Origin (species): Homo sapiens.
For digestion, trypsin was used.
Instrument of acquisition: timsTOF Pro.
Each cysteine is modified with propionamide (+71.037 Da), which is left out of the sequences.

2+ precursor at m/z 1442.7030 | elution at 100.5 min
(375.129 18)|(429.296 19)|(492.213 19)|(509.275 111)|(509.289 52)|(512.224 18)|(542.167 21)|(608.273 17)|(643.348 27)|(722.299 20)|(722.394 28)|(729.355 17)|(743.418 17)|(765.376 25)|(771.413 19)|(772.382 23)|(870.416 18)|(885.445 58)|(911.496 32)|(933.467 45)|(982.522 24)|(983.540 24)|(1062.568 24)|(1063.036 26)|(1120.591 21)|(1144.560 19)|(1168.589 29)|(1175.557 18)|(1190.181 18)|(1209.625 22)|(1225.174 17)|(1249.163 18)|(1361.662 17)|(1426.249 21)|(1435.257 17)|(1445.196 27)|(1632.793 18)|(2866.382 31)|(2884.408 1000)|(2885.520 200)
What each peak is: y4 (509.275), y6 +NV (722.394), b6 (643.348), b8 +GA (771.413), b9 +N (885.445), b10 +P (982.522), b11 +W (1168.589), a8 (743.418), precursor (2884.408)
What it could be:
#1 MLIVADGANPWSISSCDAFLNVFQSK (fairly confident)
PTMs: only the fixed ones; Formula: C129H198N32O39S2; Bonds covered: 7 of 25; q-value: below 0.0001; Taxon: Homo sapiens; Measured neutral mass: 2883.391 Da